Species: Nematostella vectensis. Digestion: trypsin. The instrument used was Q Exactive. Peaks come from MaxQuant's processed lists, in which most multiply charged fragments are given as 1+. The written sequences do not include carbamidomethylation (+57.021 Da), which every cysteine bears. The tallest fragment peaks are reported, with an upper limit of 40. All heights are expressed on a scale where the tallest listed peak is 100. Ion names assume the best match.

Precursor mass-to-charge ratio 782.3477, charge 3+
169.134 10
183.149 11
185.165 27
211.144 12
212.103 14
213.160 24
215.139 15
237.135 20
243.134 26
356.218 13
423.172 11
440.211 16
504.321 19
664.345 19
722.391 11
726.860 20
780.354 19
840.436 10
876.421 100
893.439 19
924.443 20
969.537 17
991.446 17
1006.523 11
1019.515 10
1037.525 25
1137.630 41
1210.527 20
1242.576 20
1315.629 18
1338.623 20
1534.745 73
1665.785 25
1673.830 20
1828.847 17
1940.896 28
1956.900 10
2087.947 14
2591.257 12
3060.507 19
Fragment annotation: 664.345 [y5], 876.421 [y7], 991.446 [y8], 1315.629 [y11]
Rank 1: SDMNPEAVDAPNLDPDNDFIR [0.60] / another sequence or form [0.40]